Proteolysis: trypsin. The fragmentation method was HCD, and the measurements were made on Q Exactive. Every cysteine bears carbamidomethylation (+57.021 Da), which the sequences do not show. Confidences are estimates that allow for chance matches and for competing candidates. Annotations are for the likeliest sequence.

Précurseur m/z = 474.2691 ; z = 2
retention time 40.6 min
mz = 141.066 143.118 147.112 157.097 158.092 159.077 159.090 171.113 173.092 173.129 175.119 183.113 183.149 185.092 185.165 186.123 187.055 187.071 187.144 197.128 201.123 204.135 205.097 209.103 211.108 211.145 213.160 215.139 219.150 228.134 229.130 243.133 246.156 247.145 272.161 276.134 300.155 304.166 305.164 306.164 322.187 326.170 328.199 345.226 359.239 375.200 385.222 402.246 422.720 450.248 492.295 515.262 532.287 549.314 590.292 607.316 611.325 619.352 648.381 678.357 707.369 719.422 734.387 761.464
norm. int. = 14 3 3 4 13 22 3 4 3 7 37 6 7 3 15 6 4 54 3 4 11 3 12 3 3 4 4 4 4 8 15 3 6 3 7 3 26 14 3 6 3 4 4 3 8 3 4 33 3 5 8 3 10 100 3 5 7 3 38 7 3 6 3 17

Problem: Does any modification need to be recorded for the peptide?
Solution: No, none to report.

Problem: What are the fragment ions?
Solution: [(175.119, "y1"), (246.156, "y2"), (345.226, "y3"), (402.246, "y4"), (549.314, "y5"), (648.381, "y6"), (761.464, "y7"), (187.071, "b2"), (300.155, "b3"), (158.092, "y1-NH3"), (229.130, "y2-NH3"), (328.199, "y3-NH3"), (385.222, "y4-NH3"), (532.287, "y5-NH3"), (159.077, "a2"), (272.161, "a3"), (143.118, "internal VA-CO"), (157.097, "internal GV"), (171.113, "internal VA"), (185.165, "internal LV-CO"), (205.097, "internal FG"), (213.160, "internal LV"), (215.139, "internal EL-CO"), (219.150, "internal VF-CO"), (228.134, "internal GVA"), (243.133, "internal EL"), (247.145, "internal VF"), (304.166, "internal VFG"), (375.200, "internal FGVA")]

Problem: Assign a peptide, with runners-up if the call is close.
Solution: {"GELVFGVAR": 0.99}

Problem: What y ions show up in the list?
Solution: y1, y2, y3, y4, y5, y6 and y7.